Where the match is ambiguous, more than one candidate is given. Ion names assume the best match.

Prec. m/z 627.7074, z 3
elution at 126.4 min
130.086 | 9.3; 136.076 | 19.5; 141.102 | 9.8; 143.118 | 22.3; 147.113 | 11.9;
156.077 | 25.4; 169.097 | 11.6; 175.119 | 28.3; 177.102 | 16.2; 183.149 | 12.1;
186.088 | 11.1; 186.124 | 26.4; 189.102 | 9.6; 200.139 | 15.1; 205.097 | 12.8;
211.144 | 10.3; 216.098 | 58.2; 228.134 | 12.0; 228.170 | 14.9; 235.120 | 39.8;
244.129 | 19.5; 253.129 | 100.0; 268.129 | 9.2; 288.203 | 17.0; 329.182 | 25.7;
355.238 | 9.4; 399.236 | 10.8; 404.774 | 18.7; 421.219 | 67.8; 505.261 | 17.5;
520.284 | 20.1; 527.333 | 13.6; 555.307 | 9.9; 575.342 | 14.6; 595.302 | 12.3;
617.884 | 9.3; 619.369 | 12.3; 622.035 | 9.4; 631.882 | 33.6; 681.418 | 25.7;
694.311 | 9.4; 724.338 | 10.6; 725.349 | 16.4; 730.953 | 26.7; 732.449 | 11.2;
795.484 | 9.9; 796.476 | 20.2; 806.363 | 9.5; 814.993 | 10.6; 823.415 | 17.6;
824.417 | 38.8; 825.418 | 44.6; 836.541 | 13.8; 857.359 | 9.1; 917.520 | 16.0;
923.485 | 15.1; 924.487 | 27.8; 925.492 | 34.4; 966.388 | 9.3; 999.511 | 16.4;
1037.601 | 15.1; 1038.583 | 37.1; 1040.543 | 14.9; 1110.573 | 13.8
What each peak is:
156.077 y1 +H
253.129 y2 +P
421.219 y4 +PA
520.284 y5 +V
732.449 y7 +LV
917.520 y9 +GQ
399.236 b3 +REL
527.333 b4 +K
836.541 b7 +PLV
575.342 b10^2+ +QGQ
631.882 b11^2+ +L
681.418 b12^2+ +V
730.953 b13^2+ +V
814.993 b15^2+ +PA
235.120 y2-H2O
622.035 parent-NH3^3+
Match: RELKPLVQGQLVVPAPH
Probability correct: 99%
Formula: C86H145N25O22
Monoisotopic mass: 1880.0996 Da
Precursor error: +0.4 ppm
Matched intensity: 34%
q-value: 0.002
Peptide ends: one end was not made by the enzyme

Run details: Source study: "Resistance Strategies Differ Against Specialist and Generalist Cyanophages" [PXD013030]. Conditions of this sample: organism: Synechococcus; treatment: cyanophage infection. The protease here was trypsin. MS instrument: Q Exactive | fragmentation: HCD.